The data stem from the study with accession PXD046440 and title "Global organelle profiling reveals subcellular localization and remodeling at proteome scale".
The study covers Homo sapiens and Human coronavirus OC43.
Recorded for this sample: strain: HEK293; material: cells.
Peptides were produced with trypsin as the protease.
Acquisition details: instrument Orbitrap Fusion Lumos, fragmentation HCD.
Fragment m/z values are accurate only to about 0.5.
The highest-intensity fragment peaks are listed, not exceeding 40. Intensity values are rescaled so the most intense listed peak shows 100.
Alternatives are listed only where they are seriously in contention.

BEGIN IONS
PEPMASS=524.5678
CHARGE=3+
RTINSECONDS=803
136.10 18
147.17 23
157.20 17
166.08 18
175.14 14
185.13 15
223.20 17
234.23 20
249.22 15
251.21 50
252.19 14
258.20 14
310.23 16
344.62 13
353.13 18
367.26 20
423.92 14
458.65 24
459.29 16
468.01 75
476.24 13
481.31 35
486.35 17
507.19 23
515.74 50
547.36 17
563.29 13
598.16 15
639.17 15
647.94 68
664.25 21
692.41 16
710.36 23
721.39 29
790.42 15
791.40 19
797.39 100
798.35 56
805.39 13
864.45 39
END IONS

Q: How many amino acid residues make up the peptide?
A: Residue count: 14.

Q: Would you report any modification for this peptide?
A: No.

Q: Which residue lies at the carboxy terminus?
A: That is lysine (K).

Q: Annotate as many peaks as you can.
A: {"147.17": "y1", "476.24": "y4", "563.29": "y5", "692.41": "y6", "647.94": "b12^2", "459.29": "y4-NH3", "367.26": "b4 or b7^2"}

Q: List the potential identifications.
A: DGGHTQHFESPTMK (0.99)

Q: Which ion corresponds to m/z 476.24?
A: It is y4 at m/z 476.24: the last 4 residues (PTMK), charge 1+.